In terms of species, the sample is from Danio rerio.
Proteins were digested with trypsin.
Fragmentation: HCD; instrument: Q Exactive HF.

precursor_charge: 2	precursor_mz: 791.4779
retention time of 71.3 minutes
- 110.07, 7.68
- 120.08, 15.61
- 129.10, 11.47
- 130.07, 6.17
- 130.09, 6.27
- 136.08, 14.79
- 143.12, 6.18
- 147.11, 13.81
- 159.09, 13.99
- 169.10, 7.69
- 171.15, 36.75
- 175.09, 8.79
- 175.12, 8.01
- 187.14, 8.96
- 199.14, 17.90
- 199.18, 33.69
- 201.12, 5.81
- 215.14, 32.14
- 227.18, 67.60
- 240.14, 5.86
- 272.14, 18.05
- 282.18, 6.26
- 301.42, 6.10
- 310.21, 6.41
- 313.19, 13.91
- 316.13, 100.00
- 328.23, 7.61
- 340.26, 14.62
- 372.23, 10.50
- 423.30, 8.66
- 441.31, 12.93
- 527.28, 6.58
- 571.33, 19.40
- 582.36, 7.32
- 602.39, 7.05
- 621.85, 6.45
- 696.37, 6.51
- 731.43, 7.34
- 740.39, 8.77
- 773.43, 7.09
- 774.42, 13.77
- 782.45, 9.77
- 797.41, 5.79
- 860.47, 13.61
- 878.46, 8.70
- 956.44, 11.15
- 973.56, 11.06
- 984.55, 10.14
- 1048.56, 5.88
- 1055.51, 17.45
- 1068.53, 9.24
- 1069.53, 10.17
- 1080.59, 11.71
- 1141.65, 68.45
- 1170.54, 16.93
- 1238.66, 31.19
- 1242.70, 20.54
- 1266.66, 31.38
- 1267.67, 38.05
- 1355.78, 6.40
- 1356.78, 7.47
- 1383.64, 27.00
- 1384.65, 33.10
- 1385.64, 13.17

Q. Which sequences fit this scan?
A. {"LLITPALEEGVTVVK": "very strong"}

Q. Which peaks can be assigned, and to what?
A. 147.11 is y1 +K, 602.39 is y6, 731.43 is y7 +E, 860.47 is y8 +E, 973.56 is y9 +L, 1141.65 is y11 +PA, 571.33 is y11 2+, 1242.70 is y12 +T, 621.85 is y12 2+, 1355.78 is y13 +I, 227.18 is b2 +LL, 340.26 is b3 +I, 441.31 is b4 +T, 129.10 is y1-H2O, 130.09 is y1-NH3, 328.23 is y3-NH3, 423.30 is b4-H2O, 199.18 is a2, 282.18 is internal PAL, 1356.78 is y13 13C

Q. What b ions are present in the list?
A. b2, b3 and b4.

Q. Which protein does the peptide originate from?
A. Sucrase-isomaltase, intestinal (si, A0AC58HWA7), residues 1617 to 1631.

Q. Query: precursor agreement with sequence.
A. Against the calculated m/z of 791.4767, the error is +1.5 ppm.